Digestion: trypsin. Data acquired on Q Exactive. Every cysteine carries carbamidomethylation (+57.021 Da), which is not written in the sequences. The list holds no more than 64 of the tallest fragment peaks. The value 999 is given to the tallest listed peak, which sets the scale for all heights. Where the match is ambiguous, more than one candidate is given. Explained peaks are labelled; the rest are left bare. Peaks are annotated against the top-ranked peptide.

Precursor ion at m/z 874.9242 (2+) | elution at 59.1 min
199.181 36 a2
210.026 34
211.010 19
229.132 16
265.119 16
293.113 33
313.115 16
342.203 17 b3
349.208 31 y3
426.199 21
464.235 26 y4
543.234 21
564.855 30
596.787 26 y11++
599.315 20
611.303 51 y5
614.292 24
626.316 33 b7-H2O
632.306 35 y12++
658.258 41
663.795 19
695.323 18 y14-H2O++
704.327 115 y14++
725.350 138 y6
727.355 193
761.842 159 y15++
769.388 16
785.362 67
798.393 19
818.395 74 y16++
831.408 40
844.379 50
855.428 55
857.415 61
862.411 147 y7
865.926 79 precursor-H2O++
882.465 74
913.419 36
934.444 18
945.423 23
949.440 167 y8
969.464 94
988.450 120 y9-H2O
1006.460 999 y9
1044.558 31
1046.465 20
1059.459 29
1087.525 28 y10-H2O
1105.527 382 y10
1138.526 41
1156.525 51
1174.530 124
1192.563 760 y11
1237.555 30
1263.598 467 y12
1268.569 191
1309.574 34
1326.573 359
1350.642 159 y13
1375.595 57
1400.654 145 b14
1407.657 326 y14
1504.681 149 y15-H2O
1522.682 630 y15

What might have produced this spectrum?
1) LLDGSASVGSHNFDTTK (prob. 99%)

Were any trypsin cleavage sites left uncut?
Missed sites: 0.

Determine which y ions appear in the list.
y3, y4, y5, y6, y7, y8, y9, y10, y11, y12, y13, y14, y15 and y16.